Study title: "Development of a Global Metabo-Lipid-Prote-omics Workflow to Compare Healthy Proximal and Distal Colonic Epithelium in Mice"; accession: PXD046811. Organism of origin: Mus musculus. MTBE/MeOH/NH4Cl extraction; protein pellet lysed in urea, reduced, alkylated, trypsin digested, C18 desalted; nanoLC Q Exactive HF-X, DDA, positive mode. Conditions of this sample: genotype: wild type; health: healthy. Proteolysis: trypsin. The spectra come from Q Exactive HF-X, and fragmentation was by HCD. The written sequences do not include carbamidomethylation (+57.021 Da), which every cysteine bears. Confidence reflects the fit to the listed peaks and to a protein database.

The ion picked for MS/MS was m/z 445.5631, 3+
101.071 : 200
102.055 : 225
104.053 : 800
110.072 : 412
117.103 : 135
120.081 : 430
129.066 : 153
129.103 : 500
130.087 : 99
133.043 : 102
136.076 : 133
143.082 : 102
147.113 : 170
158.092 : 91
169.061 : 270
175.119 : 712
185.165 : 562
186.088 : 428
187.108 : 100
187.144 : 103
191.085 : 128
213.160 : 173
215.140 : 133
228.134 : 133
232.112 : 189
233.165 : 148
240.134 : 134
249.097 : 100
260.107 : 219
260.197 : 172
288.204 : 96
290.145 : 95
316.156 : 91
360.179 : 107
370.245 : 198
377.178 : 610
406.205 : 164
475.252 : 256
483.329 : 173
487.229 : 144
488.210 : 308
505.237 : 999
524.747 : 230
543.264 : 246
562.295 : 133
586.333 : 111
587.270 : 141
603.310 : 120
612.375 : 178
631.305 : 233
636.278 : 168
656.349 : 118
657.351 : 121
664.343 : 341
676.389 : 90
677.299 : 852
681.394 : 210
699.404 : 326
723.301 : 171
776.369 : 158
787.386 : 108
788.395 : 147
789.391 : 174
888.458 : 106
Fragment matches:
  175.119 y_1 +R
  290.145 y_2 +D
  377.178 y_3 +S
  505.237 y_4 +Q
  636.278 y_5 +M
  360.179 y_9^3+
  370.245 b_3 +KQI
  483.329 b_4 +L
  612.375 b_5 +E
  699.404 b_6 +S
  158.092 y_1-NH3
  487.229 y_4-H2O
  488.210 y_4-NH3
  240.134 b_2-NH3
  233.165 b_4-H2O^2+
  681.394 b_6-H2O
  101.071 Q immonium
  102.055 E immonium
  104.053 M immonium
Sequence: KQILESMQSDR (prob. 99%)
Formula: C54H95N17O20S
Calculated mass: 1333.6660 Da
Error: +1.1 ppm
Share of listed intensity explained: 39%
Cleavages seen: 9 of 10
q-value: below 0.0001
Protein match: Golgin subfamily A member 2 (Golga2, Q921M4)
Protein positions: 522-532
Measured neutral mass: 1333.667 Da